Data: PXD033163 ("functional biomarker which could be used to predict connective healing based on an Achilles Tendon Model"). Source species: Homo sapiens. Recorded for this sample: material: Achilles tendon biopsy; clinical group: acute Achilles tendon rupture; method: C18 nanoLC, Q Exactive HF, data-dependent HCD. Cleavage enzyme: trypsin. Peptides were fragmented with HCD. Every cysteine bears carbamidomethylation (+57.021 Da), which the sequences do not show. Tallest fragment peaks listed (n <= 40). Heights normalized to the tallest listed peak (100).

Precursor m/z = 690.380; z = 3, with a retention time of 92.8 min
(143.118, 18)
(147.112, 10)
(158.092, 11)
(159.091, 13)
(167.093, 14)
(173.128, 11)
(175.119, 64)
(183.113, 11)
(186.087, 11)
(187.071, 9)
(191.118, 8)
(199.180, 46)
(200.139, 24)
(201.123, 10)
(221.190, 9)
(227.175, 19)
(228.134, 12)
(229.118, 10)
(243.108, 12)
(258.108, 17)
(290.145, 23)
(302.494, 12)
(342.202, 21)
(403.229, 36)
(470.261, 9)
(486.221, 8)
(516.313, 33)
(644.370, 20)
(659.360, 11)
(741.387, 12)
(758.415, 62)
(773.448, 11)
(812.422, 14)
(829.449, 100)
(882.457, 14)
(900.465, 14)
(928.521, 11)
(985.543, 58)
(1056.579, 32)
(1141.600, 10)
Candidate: LLDLQETSLAGVANQLLDR
Confidence: 99%
Also possible: none close
Modified residues: none
Formula: C89H153N25O31
Theoretical neutral mass: 2068.1164 Da
Matched intensity: 84%
Bonds covered: 13 of 18
Protein: Band 3 anion transport protein (SLC4A1, P02730)
Observed mass: 2068.118 Da
Residues the ladder does not order: L4-S8
Assignments: {"175.119": "y1", "290.145": "y2", "403.229": "y3", "516.313": "y4", "644.370": "y5", "758.415": "y6", "829.449": "y7", "928.521": "y8", "985.543": "y9", "1056.579": "y10", "227.175": "b2", "342.202": "b3", "900.465": "b8", "1141.600": "b11", "158.092": "y1-17", "741.387": "y6-17", "812.422": "y7-17", "882.457": "b8-18", "199.180": "a2", "173.128": "SL-28 internal", "183.113": "SL-18 internal", "186.087": "AN internal", "201.123": "SL internal", "228.134": "AGV internal", "229.118": "LD internal", "243.108": "NQ internal", "258.108": "QE internal", "470.261": "LDLQ internal", "486.221": "DLQE internal"}